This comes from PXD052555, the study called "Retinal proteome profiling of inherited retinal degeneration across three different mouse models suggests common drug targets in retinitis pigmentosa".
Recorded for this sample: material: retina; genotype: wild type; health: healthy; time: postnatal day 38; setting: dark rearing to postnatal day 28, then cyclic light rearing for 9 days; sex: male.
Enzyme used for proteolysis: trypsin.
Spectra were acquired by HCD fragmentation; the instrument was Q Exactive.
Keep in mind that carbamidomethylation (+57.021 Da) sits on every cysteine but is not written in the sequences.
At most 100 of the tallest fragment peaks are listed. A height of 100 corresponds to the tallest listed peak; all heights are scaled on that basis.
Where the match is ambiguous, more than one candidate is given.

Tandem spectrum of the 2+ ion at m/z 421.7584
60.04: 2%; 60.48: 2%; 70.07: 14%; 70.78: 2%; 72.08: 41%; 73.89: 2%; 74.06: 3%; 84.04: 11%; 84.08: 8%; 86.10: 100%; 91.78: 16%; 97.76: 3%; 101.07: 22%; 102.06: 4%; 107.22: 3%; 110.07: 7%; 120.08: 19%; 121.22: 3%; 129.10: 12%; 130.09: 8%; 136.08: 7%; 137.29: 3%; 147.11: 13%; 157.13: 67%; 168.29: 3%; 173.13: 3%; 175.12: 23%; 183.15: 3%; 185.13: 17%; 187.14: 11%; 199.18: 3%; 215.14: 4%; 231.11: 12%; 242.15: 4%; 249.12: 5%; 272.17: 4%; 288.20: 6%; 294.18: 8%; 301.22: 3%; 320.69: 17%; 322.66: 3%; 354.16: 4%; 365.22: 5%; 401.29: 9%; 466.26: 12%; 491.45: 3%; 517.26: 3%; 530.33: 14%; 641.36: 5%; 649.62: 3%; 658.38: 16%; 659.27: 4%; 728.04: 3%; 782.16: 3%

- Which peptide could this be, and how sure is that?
  ALQELLR, probability 0.98

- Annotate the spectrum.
  84.04 -> immonium E-H2O; 86.10 -> immonium L/I; 101.07 -> immonium Q; 102.06 -> immonium E; 157.13 -> a2; 175.12 -> y1; 185.13 -> b2; 242.15 -> internal-LQ; 288.20 -> y2; 320.69 -> y5-H2O^2+; 401.29 -> y3; 530.33 -> y4; 641.36 -> y5-NH3; 658.38 -> y5